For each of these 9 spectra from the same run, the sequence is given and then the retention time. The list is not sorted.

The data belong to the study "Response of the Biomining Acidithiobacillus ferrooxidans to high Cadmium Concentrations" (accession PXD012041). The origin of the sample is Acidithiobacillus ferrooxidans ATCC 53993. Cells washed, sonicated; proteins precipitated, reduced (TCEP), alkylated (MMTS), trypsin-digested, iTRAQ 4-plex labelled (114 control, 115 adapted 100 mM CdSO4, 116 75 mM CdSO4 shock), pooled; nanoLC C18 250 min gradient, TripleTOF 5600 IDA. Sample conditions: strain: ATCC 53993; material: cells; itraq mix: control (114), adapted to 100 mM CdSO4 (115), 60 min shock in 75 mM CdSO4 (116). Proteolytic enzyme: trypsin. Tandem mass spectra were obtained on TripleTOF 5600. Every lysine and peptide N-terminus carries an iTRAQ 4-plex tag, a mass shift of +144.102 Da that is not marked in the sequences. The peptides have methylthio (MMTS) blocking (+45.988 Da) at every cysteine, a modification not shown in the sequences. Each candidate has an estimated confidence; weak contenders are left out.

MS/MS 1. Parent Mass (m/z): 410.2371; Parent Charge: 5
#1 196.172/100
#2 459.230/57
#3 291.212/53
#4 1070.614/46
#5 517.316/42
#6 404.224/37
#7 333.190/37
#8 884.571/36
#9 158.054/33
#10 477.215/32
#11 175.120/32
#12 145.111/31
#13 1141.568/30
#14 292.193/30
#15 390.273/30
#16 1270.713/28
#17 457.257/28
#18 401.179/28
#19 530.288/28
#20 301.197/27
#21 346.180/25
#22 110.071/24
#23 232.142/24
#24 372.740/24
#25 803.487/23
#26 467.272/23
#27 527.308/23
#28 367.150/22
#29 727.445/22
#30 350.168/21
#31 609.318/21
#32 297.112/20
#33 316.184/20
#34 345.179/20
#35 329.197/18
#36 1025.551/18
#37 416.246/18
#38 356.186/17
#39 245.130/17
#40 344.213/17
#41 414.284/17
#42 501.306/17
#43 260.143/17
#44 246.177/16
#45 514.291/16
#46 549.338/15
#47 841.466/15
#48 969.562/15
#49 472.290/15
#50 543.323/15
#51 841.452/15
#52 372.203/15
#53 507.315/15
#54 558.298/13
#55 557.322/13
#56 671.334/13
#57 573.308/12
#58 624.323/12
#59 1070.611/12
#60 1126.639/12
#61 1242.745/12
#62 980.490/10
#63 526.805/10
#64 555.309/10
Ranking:
  KGRNPATGAEIM(+15.99)IAASR (confidence 90%)
Matched peaks:
ion	m/z
y1	175.120
y3	333.190
y4	404.224
y5	517.316
b4(2+)	372.740
b7(2+)	507.315
b8	1070.614
b10	1270.713
b4-17	727.445
b8-18(2+)	526.805
b8-17(2+)	527.308
whole tag	145.111
Eluted at 53.7 min

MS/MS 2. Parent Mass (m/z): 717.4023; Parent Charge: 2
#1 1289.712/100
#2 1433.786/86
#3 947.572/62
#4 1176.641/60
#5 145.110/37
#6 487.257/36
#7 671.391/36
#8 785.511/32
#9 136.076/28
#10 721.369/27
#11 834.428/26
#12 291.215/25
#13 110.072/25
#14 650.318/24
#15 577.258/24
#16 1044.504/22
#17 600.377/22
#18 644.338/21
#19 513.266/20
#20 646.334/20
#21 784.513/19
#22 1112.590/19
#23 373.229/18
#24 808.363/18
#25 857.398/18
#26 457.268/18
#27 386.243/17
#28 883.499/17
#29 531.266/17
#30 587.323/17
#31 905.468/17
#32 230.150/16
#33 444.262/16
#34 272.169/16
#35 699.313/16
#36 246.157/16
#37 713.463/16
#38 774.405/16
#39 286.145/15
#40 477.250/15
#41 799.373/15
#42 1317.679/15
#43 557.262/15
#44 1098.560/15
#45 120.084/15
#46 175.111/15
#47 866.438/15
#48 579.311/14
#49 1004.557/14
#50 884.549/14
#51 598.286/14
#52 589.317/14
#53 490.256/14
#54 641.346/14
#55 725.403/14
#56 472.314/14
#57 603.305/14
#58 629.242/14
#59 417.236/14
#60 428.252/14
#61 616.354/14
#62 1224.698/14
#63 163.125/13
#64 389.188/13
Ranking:
  IGGDYAIALGIAR (confidence 99%)
Matched peaks:
ion	m/z
y2	246.157
y6	600.377
y7	713.463
y8	784.513
y9	947.572
y12	1176.641
b4	487.257
b5	650.318
b6	721.369
b8	905.468
imm Y	136.076
whole tag	145.110
Eluted at 114.4 min

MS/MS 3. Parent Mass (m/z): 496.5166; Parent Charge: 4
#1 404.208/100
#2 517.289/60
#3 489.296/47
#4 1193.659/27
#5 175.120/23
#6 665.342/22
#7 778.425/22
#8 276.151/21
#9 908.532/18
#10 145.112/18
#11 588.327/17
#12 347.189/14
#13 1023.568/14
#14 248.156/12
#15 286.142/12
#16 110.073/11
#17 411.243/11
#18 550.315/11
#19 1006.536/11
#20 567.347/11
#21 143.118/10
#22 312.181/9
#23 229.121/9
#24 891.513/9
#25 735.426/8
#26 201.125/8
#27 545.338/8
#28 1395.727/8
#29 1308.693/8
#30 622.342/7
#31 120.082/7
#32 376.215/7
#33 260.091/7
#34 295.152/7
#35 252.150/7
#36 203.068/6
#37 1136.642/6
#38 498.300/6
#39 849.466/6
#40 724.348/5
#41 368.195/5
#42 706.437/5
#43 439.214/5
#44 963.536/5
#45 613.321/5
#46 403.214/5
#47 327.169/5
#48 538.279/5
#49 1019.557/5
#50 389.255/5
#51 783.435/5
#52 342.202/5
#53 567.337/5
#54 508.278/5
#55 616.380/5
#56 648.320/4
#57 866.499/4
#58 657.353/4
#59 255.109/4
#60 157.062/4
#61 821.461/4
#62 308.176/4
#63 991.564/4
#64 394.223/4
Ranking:
  MAGLASDGLDLLDRVHR (confidence 99%)
Matched peaks:
ion	m/z
y1	175.120
y2	312.181
y3	411.243
y4	567.347
y7	908.532
y8	1023.568
y9	1136.642
y10	1193.659
y11	1308.693
y12	1395.727
b1	276.151
b2	347.189
b3	404.208
b4	517.289
b5	588.327
y2-17	295.152
y3-17	394.223
y4-17	550.315
y5-17	665.342
y6-17	778.425
y7-17	891.513
y8-17	1006.536
b6-18	657.353
a1	248.156
a3	376.215
a4	489.296
int LDL	342.202
int LLDR	498.300
imm H	110.073
Eluted at 121.3 min

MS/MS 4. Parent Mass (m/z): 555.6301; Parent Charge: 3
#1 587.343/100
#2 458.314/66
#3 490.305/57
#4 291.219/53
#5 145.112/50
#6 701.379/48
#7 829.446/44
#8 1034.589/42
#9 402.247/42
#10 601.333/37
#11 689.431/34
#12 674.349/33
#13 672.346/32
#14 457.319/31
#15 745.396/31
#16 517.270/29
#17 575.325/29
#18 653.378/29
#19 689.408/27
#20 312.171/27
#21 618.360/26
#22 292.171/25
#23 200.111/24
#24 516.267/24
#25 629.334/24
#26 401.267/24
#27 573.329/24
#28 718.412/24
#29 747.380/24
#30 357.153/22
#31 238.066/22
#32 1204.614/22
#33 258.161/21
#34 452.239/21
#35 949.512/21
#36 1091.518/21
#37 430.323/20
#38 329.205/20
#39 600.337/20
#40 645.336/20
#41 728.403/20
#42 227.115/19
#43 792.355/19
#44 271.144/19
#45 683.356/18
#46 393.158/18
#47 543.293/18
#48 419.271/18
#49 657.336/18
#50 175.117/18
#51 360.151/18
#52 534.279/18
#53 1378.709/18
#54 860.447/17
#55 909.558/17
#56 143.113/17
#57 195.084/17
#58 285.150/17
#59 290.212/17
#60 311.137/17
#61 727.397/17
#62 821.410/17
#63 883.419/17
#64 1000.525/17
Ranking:
  ISLENQM(+15.99)AQAQK (confidence 99%)
Matched peaks:
ion	m/z
y1	291.219
y2	419.271
y3	490.305
y4	618.360
y5	689.408
b3	458.314
b4	587.343
b5	701.379
b6	829.446
y2-17	402.247
y4-17	601.333
Eluted at 51.7 min

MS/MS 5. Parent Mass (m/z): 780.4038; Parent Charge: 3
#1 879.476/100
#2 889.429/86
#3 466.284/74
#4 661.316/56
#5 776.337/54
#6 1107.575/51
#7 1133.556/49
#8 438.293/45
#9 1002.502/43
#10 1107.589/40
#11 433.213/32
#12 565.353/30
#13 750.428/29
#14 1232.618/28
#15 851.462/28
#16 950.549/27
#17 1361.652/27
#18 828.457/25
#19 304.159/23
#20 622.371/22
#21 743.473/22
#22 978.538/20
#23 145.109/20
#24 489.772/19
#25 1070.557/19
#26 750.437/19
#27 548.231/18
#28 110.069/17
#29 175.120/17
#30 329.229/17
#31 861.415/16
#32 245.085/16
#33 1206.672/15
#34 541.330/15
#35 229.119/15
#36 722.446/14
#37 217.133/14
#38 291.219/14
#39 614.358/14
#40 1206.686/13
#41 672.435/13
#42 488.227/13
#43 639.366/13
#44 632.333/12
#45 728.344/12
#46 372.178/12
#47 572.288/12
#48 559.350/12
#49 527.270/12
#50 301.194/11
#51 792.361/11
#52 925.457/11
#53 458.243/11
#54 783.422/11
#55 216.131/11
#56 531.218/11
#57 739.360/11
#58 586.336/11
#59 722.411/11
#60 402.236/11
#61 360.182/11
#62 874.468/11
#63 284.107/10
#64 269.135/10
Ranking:
  ALHVGQEVEVMILDIDEER (confidence 99%)
Matched peaks:
ion	m/z
y1	175.120
y2	304.159
y4	548.231
y5	661.316
y6	776.337
y7	889.429
y8	1002.502
y9	1133.556
y10	1232.618
y11	1361.652
b2	329.229
b3	466.284
b4	565.353
b5	622.371
b6	750.437
b7	879.476
b8	978.538
b8(2+)	489.772
b9	1107.589
b10	1206.672
a3	438.293
a8	950.549
int EV	229.119
imm H	110.069
whole tag	145.109
Eluted at 153.8 min

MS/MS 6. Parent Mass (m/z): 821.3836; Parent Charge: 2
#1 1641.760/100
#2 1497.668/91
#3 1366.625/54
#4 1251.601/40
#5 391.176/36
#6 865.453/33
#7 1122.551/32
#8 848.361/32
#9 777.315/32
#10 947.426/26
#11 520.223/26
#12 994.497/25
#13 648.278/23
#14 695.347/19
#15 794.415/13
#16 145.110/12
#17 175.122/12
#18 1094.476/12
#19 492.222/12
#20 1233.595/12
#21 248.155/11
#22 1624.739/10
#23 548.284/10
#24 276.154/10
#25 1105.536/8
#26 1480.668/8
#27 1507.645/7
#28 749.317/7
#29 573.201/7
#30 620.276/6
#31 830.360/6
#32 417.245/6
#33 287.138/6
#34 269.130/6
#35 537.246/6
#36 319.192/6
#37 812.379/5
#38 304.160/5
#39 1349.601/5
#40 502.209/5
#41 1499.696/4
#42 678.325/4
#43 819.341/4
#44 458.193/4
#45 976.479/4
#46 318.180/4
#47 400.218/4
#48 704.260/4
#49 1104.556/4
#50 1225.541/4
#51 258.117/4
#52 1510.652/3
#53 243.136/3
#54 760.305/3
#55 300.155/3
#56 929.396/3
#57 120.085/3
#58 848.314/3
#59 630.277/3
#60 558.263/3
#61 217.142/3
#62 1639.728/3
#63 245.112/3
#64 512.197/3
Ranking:
  MDEQEAVFMIER (confidence 99%)
Matched peaks:
ion	m/z
y1	175.122
y2	304.160
y3	417.245
y4	548.284
y5	695.347
y6	794.415
y7	865.453
y8	994.497
y9	1122.551
y10	1251.601
y11	1366.625
b1	276.154
b2	391.176
b3	520.223
b4	648.278
b5	777.315
b6	848.361
b7	947.426
b8	1094.476
b9	1225.541
y2-17	287.138
y3-17	400.218
y5-17	678.325
y8-18	976.479
y9-18	1104.556
y9-17	1105.536
y10-18	1233.595
y11-17	1349.601
b3-18	502.209
b4-18	630.277
b5-17	760.305
b6-18	830.360
a1	248.155
a3	492.222
p-18(2+)	812.379
p	1641.760
int EAV	300.155
int AVF	318.180
whole tag	145.110
Eluted at 101.7 min

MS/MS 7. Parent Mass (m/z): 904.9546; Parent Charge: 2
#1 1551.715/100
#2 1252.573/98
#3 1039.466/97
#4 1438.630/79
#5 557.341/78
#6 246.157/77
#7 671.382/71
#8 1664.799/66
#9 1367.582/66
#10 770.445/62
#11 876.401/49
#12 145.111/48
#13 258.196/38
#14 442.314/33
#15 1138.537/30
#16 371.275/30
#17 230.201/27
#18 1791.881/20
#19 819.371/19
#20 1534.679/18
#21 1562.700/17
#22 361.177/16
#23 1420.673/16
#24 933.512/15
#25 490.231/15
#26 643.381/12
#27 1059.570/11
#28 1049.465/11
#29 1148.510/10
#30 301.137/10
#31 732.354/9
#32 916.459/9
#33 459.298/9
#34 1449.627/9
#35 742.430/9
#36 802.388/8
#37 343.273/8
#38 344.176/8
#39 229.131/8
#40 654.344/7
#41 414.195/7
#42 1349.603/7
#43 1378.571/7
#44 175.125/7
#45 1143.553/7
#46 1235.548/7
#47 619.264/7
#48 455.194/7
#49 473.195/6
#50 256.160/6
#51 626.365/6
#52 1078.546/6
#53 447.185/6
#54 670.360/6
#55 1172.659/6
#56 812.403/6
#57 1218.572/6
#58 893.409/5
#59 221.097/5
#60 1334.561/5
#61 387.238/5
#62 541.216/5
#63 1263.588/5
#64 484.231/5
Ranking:
  ILADNVYGSLEEDAR (confidence 99%)
Matched peaks:
ion	m/z
y2	246.157
y3	361.177
y4	490.231
y5	619.264
y6	732.354
y7	819.371
y8	876.401
y9	1039.466
y10	1138.537
y11	1252.573
y12	1367.582
y13	1438.630
y14	1551.715
b1	258.196
b2	371.275
b3	442.314
b4	557.341
b5	671.382
b6	770.445
b7	933.512
y2-17	229.131
y4-17	473.195
y11-17	1235.548
y12-18	1349.603
y14-17	1534.679
b9-18	1059.570
b10-18	1172.659
a1	230.201
int LADN	414.195
Eluted at 104.3 min

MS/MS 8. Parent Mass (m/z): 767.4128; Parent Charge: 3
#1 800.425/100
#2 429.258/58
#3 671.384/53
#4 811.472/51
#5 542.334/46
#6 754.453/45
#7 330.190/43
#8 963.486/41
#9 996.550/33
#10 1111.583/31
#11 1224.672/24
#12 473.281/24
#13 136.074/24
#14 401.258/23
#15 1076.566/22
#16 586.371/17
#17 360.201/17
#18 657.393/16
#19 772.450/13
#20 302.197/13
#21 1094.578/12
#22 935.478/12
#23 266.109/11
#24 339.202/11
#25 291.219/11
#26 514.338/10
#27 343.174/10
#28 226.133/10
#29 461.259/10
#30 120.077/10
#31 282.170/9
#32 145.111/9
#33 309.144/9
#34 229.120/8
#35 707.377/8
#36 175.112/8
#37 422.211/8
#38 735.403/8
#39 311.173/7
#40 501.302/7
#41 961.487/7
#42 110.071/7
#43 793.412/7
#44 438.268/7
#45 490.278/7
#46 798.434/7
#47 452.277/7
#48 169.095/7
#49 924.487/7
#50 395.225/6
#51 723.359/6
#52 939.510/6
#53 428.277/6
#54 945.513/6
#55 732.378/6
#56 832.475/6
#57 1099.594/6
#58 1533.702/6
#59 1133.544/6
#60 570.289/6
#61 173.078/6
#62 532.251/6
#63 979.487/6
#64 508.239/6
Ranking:
  GQVLEEYILDGQGPALIQGR (confidence 99%)
Matched peaks:
ion	m/z
y3	360.201
y4	473.281
y5	586.371
y6	657.393
y7	754.453
y8	811.472
y10	996.550
y11	1111.583
y12	1224.672
b2	330.190
b3	429.258
b4	542.334
b5	671.384
b6	800.425
b7	963.486
b8	1076.566
y3-17	343.174
y10-17(2+)	490.278
y11-17	1094.578
a2	302.197
a3	401.258
int PA	169.095
int GPAL	339.202
imm Y	136.074
whole tag	145.111
Eluted at 138.2 min

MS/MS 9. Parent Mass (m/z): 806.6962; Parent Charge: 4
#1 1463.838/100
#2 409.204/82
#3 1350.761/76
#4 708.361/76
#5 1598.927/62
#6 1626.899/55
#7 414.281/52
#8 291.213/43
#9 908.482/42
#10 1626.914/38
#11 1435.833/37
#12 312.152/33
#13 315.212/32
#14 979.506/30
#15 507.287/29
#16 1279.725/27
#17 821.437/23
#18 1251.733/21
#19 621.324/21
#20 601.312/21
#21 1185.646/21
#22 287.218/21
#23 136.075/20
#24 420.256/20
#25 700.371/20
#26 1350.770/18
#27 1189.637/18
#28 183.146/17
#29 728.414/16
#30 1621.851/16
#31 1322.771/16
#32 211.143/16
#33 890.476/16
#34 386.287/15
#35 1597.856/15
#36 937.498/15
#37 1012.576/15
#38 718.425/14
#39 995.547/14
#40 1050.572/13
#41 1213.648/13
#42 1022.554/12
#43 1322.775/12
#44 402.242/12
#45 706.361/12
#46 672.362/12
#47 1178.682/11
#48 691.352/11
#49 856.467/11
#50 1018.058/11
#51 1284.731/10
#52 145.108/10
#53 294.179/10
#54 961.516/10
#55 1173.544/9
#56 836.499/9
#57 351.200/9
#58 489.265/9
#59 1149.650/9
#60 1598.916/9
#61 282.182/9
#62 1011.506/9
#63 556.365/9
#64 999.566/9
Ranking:
  GLVWQQRPGLALYPPVDPLASISNSEK (confidence 99%)
Matched peaks:
ion	m/z
y1	291.213
y2	420.256
y3	507.287
y4	621.324
y5	708.361
y6	821.437
y7	908.482
y8	979.506
y10	1189.637
y14	1597.856
y16(2+)	937.498
b2	315.212
b3	414.281
b5	728.414
b6	856.467
b7	1012.576
b10	1279.725
b11	1350.770
b12	1463.838
b13	1626.914
b17(2+)	1018.058
y2-18	402.242
y7-18	890.476
y8-18	961.516
b7-17	995.547
b20-18(2+)	1149.650
a2	287.218
a3	386.287
a10	1251.733
a11	1322.771
a13	1598.916
int PL-28	183.146
int PL	211.143
int PPV	294.179
int PVD	312.152
int PPVD	409.204
imm Y	136.075
whole tag	145.108
Eluted at 157.4 min